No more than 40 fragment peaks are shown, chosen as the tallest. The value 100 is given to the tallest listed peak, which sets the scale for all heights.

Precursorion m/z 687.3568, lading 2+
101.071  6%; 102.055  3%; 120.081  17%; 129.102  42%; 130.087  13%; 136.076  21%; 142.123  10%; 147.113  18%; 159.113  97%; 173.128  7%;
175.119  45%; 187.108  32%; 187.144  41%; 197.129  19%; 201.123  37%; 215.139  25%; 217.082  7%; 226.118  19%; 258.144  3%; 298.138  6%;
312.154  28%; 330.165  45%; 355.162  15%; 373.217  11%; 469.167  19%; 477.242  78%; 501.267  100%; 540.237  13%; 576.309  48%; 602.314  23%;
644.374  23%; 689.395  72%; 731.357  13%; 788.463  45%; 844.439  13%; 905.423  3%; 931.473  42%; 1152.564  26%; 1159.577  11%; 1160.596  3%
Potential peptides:
  ITDISLETPQEK (90%)
PTMs: none; Molecular formula: C59H100N14O23; Monoisotopic mass: 1372.7086 Da; Mass error: -6.9 ppm; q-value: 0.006; Stretches of unproven order: I1-T2, P9-E11
Interpreted peaks:
ion	m/z
y1	147.113
y4	501.267
y5	602.314
y6	731.357
y7	844.439
y8	931.473
y10	1159.577
b2	215.139
b3	330.165
y1-H2O	129.102
y1-NH3	130.087
y2-H2O	258.144
b2-H2O	197.129
b3-H2O	312.154
a2	187.144
int(PQE)	355.162
Q immonium	101.071
E immonium	102.055

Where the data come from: Biological source: Leishmania mexicana MHOM/GT/2001/U1103. Conditions of this sample: run type: fraction series; time: promastigote stage; material: deflagellated cell bodies; extract: detergent-soluble (1% octylglucoside supernatant); fraction: gel slice 3. The proteins underwent trypsin digestion. MS used: Q Exactive.